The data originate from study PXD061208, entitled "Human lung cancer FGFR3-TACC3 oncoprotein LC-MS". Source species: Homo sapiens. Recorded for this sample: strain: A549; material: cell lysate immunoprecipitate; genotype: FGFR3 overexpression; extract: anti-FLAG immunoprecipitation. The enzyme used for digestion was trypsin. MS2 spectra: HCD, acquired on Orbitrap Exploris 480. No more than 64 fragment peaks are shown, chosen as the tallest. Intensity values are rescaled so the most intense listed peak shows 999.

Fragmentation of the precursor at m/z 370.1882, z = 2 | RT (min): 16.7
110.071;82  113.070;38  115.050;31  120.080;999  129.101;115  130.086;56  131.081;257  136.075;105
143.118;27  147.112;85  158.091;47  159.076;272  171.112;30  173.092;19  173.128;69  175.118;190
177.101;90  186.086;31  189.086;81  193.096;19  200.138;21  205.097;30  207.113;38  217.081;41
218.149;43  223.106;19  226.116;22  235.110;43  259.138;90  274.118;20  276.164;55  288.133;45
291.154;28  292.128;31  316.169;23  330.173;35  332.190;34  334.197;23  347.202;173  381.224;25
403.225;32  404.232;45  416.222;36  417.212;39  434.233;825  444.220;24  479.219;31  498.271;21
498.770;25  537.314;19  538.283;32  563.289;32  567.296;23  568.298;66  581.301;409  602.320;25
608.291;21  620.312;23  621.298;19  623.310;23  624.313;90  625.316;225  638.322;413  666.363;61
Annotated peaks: 175.118: y1 +R; 276.164: y2 +T; 347.202: y3 +A; 434.233: y4 +S; 581.301: y5 +F; 291.154: y5^2; 638.322: y6 +G; 159.076: b2 +TG; 158.091: y1-NH3; 259.138: y2-NH3; 330.173: y3-NH3; 416.222: y4-H2O; 563.289: y5-H2O; 620.312: y6-H2O; 621.298: y6-NH3; 288.133: b3-H2O; 131.081: a2; 173.092: int AT; 177.101: int GF-CO; 205.097: int GF; 274.118: int GFS-H2O; 292.128: int GFS; 120.080: immonium F
Leading candidate: TGFSATR (firm)
Chemical formula: C31H50N10O11
Calculated monoisotopic mass: 738.3661 Da
Explained intensity: 69%
Backbone bonds with an ion: 6 of 6
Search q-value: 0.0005
Source protein: RecQ-like DNA helicase BLM (BLM, P54132)
Protein positions: 477-483
Protein's organism: Homo sapiens
Residues whose order the peaks leave open: none